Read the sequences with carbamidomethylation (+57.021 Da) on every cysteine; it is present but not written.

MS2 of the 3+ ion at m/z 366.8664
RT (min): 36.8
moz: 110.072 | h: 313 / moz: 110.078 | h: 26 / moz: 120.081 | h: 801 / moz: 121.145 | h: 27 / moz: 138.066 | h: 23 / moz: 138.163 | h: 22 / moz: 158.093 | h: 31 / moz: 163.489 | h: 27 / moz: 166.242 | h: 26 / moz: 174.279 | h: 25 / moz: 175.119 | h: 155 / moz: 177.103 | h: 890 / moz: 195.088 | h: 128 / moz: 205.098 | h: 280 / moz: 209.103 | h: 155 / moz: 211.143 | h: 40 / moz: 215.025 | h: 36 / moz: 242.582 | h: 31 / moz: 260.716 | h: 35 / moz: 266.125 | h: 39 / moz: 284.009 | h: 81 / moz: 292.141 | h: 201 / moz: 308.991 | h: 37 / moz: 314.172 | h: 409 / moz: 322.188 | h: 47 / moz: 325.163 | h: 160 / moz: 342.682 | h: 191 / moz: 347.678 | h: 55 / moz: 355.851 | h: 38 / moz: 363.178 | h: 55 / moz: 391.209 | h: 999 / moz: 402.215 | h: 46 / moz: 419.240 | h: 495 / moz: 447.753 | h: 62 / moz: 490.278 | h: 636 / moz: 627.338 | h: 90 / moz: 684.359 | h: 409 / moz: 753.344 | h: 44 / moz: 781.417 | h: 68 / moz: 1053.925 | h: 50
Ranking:
1. GFLPGHAPFR 0.99
Mass error: +0.3 ppm; Matched intensity: 90%; Bonds covered: 8 of 9; Protein's organism: Homo sapiens
Marked peaks: 110.07 = immonium H | 120.08 = immonium F | 158.09 = y1-NH3 | 175.12 = y1 | 177.10 = a2 | 195.09 = int. GH | 205.10 = b2 | 209.10 = int. HA | 211.14 = int. LP | 266.13 = int. GHA | 292.14 = int. PGH | 314.17 = y5^2 | 322.19 = y2 | 342.68 = y6^2 | 363.18 = int. PGHA | 391.21 = y7^2 | 402.22 = y3-NH3 | 419.24 = y3 | 447.75 = y8^2 | 490.28 = y4 | 627.34 = y5 | 684.36 = y6 | 781.42 = y7

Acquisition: Organism of origin: Homo sapiens. Peptides were produced with trypsin as the protease. Acquired with HCD fragmentation.